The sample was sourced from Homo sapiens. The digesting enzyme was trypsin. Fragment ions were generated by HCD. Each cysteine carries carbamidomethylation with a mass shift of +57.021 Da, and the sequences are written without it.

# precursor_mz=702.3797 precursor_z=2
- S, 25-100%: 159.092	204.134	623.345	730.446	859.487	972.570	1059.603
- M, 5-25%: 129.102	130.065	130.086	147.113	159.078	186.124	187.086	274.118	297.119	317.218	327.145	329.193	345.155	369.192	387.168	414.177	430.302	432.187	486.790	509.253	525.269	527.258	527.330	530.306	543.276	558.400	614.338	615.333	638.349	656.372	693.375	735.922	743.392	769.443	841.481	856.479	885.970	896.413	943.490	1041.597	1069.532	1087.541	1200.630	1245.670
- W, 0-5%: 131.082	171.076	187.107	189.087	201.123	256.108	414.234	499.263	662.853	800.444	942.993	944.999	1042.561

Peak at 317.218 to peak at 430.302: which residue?
The gap equals 113.084 and corresponds to leucine or isoleucine (L/I), which has a residue mass of 113.084.

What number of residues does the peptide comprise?
Length: 13 residues.

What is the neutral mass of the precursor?
Multiplying (m/z − 1.00728) by 2 gives a neutral mass of 1402.745 Da.

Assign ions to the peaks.
147.113 = y1 +K; 204.134 = y2 +G; 317.218 = y3 +I; 430.302 = y4 +L; 558.400 = y5 +K; 730.446 = y7 +GN[Deamidated]; 859.487 = y8 +E; 972.570 = y9 +L; 486.790 = y9 2+; 1059.603 = y10 +S; 530.306 = y10 2+; 623.345 = y11 2+ +W; 159.078 = b2 +GT; 345.155 = b3 +W; 432.187 = b4 +S; 1087.541 = b10; 1200.630 = b11 +I; 129.102 = y1-H2O; 130.086 = y1-NH3; 186.124 = y2-H2O; 187.107 = y2-NH3; 841.481 = y8-H2O; 1041.597 = y10-H2O; 614.338 = y11-H2O 2+; 327.145 = b3-H2O; 414.177 = b4-H2O; 527.258 = b5-H2O; 1069.532 = b10-H2O; 131.082 = a2; 693.375 = precursor-H2O 2+; 201.123 = int(SL); 256.108 = int(WS-H2O); 274.118 = int(WS); 414.234 = int(GN[Deamidated]KL); 159.092 = W immonium

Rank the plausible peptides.
1) GTWSLEGN[Deamidated]KLIGK, probability 99%

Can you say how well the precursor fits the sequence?
The m/z calculates to 702.3801, so the error is -0.6 ppm.

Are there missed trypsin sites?
1 in total, after K9.

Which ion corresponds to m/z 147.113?
The ion y1 gives the peak at m/z 147.113; it corresponds to the last residue (K), charge 1+.